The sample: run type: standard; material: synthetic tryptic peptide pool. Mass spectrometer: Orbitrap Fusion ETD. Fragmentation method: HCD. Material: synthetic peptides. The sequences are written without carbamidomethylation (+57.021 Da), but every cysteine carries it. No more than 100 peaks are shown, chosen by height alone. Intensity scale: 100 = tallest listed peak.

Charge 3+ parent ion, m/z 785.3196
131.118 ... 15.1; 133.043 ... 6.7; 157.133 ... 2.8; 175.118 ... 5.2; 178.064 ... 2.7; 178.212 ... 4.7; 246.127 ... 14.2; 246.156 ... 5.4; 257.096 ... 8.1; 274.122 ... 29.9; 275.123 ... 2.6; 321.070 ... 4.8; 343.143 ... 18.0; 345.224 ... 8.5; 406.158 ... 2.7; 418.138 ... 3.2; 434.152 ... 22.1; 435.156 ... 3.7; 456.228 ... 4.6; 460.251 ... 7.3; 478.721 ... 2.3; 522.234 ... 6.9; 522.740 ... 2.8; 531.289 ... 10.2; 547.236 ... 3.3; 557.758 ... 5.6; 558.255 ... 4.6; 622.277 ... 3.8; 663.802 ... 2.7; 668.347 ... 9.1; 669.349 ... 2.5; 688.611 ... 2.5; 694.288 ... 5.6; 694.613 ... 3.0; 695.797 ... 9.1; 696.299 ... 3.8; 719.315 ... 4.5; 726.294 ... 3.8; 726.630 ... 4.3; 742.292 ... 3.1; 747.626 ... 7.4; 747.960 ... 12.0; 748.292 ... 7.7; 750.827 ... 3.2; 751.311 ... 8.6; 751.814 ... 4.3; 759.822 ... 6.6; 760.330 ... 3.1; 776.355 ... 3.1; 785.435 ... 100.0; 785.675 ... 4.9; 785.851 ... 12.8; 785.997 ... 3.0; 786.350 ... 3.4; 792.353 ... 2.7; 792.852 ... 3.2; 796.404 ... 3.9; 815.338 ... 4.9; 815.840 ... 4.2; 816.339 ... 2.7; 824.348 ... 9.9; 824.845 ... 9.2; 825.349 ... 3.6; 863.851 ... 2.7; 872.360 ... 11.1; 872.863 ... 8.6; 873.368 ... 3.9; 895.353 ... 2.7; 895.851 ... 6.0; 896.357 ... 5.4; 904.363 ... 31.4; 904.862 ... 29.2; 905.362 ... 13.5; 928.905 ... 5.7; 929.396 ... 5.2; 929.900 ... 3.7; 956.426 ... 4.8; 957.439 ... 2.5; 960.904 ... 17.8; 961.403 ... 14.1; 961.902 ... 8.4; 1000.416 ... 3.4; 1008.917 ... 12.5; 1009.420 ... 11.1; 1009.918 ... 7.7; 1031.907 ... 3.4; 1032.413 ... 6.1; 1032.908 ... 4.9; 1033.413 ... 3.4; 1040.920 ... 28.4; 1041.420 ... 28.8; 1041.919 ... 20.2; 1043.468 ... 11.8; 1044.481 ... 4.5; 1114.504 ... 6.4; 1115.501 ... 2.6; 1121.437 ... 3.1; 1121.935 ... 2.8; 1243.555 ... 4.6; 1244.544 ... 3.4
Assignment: LCCLCEQM(+15.99)EASCQHADVAR
Estimated confidence: 0.99
Theoretical neutral mass: 2352.9378 Da
Explained intensity: 74%
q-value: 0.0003
Fragment assignments: 133.04 = imm(C(cam)), 175.12 = y1, 246.13 = a2, 246.16 = y2, 274.12 = b2, 275.12 = b2 13C, 321.07 = int. CC, 345.22 = y3, 406.16 = a3, 418.14 = int. CEQ, 434.15 = b3, 435.16 = int. M(+15.99)EAS, 460.25 = y4, 478.72 = y8(2+), 522.23 = y9(2+), 522.74 = y9(2+) 13C, 531.29 = y5, 547.24 = b4, 557.76 = y10(2+), 558.26 = y10(2+) 13C, 622.28 = y11(2+), 663.80 = y12-CH4SO(2+), 668.35 = y6, 669.35 = y6 13C, 694.29 = y17(3+), 694.61 = y17(3+) 13C, 695.80 = y12(2+), 696.30 = y12(2+) 13C, 747.63 = y18(3+), 747.96 = y18(3+) 13C, 748.29 = y18(3+) 13C2, 750.83 = y13-H2O(2+), 751.31 = y13-NH3(2+), 751.81 = y13-NH3(2+) 13C, 759.82 = y13(2+), 760.33 = y13(2+) 13C, 792.35 = y14-CH4SO(2+), 792.85 = y14-CH4SO(2+) 13C, 796.40 = y7, 815.34 = y14-H2O(2+), 815.84 = y14-H2O(2+) 13C, 816.34 = y14-H2O(2+) 13C2, 824.35 = y14(2+), 824.85 = y14(2+) 13C, 825.35 = y14(2+) 13C2, 872.36 = y15-CH4SO(2+), 872.86 = y15-CH4SO(2+) 13C, 873.37 = y15-CH4SO(2+) 13C2, 895.35 = y15-H2O(2+), 895.85 = y15-NH3(2+), 896.36 = y15-NH3(2+) 13C, 904.36 = y15(2+), 904.86 = y15(2+) 13C, 905.36 = y15(2+) 13C2, 928.91 = y16-CH4SO(2+), 929.40 = y16-CH4SO(2+) 13C, 929.90 = y16-CH4SO(2+) 13C2, 956.43 = y8, 957.44 = y8 13C, 960.90 = y16(2+), 961.40 = y16(2+) 13C, 961.90 = y16(2+) 13C2, 1008.92 = y17-CH4SO(2+), 1009.42 = y17-CH4SO(2+) 13C, 1009.92 = y17-CH4SO(2+) 13C2, 1031.91 = y17-H2O(2+), 1032.41 = y17-NH3(2+), 1032.91 = y17-NH3(2+) 13C, 1033.41 = y17-NH3(2+) 13C2, 1040.92 = y17(2+), 1041.42 = y17(2+) 13C, 1041.92 = y17(2+) 13C2, 1043.47 = y9, 1044.48 = y9 13C, 1114.50 = y10, 1115.50 = y10 13C, 1243.56 = y11, 1244.54 = y11 13C